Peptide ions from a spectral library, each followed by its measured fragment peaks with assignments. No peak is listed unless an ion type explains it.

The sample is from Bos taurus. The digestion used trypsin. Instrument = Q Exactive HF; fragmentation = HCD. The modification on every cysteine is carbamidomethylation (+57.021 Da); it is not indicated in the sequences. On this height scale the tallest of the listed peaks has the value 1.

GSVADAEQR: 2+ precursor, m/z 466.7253
145.060		0.06 "b2"
158.093		0.07 "y1-NH3"
175.119		0.30 "y1"
226.119		0.34 "b3-H2O"
240.132		0.07 "internal-SVA-H2O"
244.130		0.12 "b3"
258.145		0.21 "internal-SVA"
286.146		0.09 "y2-NH3"
303.177		0.20 "y2"
432.219		0.07 "y3"
503.256		0.44 "y4"
618.280		0.56 "y5"
689.318		1.00 "y6"
788.385		0.11 "y7"
ID confidence: firm, 99%